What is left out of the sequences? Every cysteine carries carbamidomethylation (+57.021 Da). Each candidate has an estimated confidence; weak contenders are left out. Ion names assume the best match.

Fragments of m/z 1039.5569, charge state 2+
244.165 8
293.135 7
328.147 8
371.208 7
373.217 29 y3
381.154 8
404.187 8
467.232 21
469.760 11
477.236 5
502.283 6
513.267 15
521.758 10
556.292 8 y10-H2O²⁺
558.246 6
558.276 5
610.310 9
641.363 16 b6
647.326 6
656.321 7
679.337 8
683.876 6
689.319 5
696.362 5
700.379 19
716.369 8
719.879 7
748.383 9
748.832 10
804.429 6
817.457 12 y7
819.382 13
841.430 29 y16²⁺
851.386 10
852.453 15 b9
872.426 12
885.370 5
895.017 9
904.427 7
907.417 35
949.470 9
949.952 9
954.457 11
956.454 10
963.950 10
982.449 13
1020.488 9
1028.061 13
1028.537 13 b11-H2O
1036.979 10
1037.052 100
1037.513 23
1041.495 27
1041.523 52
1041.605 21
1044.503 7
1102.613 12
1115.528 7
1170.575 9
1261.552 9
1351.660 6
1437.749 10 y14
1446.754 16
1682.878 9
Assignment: VPLSPFPGGPPSQPYAIPTR [0.90]
Mods: none | Calculated mass: 2077.0997 Da | Precursor error: -0.2 ppm | Cleavages seen: 5 of 19 | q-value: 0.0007 | From protein: Regulator of nonsense transcripts 1 homolog (UPF1, Q9FJR0) | Position in protein: 1002-1021 | Order taken from the database: V1-S4, P5-F6, P7-G9, P10-Q13, P14-I17, P18-R20

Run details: Taxon: Arabidopsis thaliana. Conditions of this sample: extract: IgG bead affinity purification, in-gel tryptic digest. Protease for the digest: trypsin. MS instrument: maXis.